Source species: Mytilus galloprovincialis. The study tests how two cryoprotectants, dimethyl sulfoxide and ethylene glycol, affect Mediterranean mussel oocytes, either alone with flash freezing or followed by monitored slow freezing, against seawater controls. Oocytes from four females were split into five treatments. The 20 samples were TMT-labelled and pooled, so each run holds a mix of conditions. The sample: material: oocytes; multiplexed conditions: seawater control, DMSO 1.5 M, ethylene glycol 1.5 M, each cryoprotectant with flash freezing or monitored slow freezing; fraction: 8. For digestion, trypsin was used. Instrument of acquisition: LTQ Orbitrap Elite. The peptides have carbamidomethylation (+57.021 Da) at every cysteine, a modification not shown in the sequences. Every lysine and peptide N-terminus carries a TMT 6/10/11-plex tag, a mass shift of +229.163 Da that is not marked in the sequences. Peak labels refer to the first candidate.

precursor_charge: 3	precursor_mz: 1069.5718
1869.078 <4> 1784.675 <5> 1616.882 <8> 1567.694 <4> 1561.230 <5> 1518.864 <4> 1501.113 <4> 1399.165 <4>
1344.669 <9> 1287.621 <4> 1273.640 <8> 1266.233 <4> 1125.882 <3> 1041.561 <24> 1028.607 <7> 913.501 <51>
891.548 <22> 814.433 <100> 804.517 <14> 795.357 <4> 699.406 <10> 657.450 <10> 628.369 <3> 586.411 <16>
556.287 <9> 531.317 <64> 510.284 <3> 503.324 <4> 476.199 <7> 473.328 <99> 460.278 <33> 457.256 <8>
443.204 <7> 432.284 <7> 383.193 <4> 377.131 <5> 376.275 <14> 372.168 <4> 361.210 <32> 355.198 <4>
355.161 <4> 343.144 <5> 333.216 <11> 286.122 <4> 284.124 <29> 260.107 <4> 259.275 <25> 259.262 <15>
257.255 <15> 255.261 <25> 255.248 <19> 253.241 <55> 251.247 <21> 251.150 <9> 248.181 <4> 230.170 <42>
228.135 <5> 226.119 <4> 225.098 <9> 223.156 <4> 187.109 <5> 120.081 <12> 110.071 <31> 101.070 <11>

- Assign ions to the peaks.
  y(1) +K = 376.28, y(2) +P = 473.33, y(3) +L = 586.41, y(4) +A = 657.45, y(5) +F = 804.52, y(6) +S = 891.55, y(7) +H = 1028.61, y(13) = 1616.88, b(1) +M = 361.21, b(2) +V = 460.28, b(3) +A = 531.32, b(4) +P = 628.37, b(5) +A = 699.41, b(6) +D = 814.43, b(7) +V = 913.50, b(8) +Q = 1041.56, b(10) +MT = 1273.64, a(1) = 333.22, a(2) = 432.28, a(3) = 503.32, VS internal = 187.11, LH-28 internal = 223.16, HS internal = 225.10, VQ internal = 228.14, LH internal = 251.15, QM internal = 260.11, PAD internal = 284.12, APAD internal = 355.16, HSF internal = 372.17, SSSD internal = 377.13, PADV internal = 383.19, HSFA internal = 443.20, Imm-Q = 101.07, Imm-H = 110.07, Imm-F = 120.08, intact tag = 230.17

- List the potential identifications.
  MVAPADVQMTAFVSSSDVLHSFALPK
Conf.: 99%
Alternatives: nothing close